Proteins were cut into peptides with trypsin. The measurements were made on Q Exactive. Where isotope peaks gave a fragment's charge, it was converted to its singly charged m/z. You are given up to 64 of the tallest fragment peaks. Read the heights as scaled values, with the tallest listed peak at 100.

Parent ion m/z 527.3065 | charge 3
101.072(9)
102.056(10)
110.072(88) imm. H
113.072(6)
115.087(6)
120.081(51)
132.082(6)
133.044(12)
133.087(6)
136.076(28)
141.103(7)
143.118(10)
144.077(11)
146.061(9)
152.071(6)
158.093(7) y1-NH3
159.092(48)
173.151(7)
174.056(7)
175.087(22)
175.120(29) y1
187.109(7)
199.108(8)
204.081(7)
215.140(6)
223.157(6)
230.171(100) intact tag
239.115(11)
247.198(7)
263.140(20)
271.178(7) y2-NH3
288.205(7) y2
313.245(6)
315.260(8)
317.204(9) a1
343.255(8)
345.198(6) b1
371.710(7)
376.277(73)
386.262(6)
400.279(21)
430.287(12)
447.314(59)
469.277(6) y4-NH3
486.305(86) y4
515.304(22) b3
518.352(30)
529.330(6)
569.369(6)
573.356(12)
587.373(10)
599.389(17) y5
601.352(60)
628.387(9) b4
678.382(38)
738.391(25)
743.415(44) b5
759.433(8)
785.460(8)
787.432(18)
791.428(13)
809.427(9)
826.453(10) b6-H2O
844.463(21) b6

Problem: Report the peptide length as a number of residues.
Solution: 12 residues in total.

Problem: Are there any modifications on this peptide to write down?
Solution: The answer is yes: a TMT 6/10/11-plex tag on the N-terminus.

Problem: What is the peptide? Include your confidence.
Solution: (tmt)-DGLLDTHIPTIR
Probability: 0.99